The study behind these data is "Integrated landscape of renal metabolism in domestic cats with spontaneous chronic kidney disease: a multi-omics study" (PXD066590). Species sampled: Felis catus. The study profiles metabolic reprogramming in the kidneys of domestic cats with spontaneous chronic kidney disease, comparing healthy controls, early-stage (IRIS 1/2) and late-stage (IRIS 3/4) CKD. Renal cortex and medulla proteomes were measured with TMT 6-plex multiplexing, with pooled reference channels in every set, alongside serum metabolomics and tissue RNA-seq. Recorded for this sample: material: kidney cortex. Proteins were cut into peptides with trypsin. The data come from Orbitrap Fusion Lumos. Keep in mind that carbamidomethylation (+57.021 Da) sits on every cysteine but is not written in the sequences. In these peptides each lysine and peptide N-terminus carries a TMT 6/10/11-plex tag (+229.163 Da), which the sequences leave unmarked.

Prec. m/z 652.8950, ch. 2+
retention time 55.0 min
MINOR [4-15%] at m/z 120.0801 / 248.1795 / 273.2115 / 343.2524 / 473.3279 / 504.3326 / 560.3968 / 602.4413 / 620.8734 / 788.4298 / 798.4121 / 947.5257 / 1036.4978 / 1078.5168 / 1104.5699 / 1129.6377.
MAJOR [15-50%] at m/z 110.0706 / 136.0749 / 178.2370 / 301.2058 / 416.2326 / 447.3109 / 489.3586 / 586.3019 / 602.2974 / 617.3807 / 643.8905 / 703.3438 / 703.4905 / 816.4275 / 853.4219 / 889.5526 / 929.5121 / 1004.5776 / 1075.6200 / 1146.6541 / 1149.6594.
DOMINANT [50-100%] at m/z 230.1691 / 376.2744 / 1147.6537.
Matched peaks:
376.27 y1+ +K
489.36 y2+ +L
602.44 y3+ +I
703.49 y4+ +T
889.55 y6+ +GE
1004.58 y7+ +D
301.21 b1+ +A
416.23 b2+ +D
602.30 b4+ +GE
703.34 b5+ +T
816.43 b6+ +I
929.51 b7+ +L
798.41 b6-H2O+
273.21 a1+
788.43 a6+
643.89 precursor-H2O++
230.17 intact tag
ID: ADGETILK
Confidence: 99%
Mods: only the fixed ones; Precursor mass error: +0.1 ppm; Matched intensity: 54%; From protein: PABS domain-containing protein (SMS, A0ABI7VXD0); Location: 128-135